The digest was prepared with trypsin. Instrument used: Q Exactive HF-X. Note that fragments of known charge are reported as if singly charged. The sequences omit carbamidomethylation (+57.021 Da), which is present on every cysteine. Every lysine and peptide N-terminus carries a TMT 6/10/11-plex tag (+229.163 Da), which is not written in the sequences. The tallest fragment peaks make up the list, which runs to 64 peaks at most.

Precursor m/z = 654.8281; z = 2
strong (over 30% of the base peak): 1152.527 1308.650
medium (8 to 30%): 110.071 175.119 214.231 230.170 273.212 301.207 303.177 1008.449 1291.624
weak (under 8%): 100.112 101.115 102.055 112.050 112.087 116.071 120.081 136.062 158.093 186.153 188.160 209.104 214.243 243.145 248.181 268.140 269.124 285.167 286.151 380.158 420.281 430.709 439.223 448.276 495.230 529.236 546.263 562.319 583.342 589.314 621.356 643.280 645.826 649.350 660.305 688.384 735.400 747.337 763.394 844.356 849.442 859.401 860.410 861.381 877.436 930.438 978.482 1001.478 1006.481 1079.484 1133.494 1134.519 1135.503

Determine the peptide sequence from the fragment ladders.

Charge 2+ and m/z 654.8281 put the neutral mass of the precursor at 1307.642 Da.

y series, read from the C-terminus, starting from water plus a proton (19.018):
y1 175.119: +156.101 = R
y2 303.177: +128.058 = Q
y4 546.263: +243.086 = possibly D + Q, or E + N, or G + W
y5 660.305: +114.042 = N
y6 747.337: +87.032 = S
y7 861.381: +114.044 = N
y8 1008.449: +147.068 = F
Difference between MH+ and the last y ion: 300.20 = A with the terminal +229.16

From the N-terminus, the b series, with one proton (1.007) as its origin:
b1 301.207: +300.200 = A with the terminal +229.16
b2 448.276: +147.069 = F
b3 562.319: +114.043 = N
b4 649.350: +87.031 = S
b5 763.394: +114.044 = N
b6 877.436: +114.042 = N
b7 1006.481: +129.045 = E
MH+ less water exceeds the last b ion by 284.16, corresponding to possibly Q + R

The spectrum matches AFNSNNEQR, whose calculated mass is 1307.642 Da.

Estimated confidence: confident
Annotation: 175.12 (y1) | 303.18 (y2) | 546.26 (y4) | 660.31 (y5) | 747.34 (y6) | 861.38 (y7) | 1008.45 (y8) | 301.21 (b1) | 448.28 (b2) | 562.32 (b3) | 649.35 (b4) | 763.39 (b5) | 877.44 (b6) | 1006.48 (b7) | 158.09 (y1-NH3) | 285.17 (y2-H2O) | 286.15 (y2-NH3) | 529.24 (y4-NH3) | 643.28 (y5-NH3) | 844.36 (y7-NH3) | 860.41 (b6-NH3) | 273.21 (a1) | 420.28 (a2) | 621.36 (a4) | 735.40 (a5) | 849.44 (a6) | 978.48 (a7) | 645.83 (p-H2O 2+) | 1308.65 (p) | 102.06 (imm. E) | 112.09 (imm. R-NH3) | 120.08 (imm. F) | 230.17 (intact tag)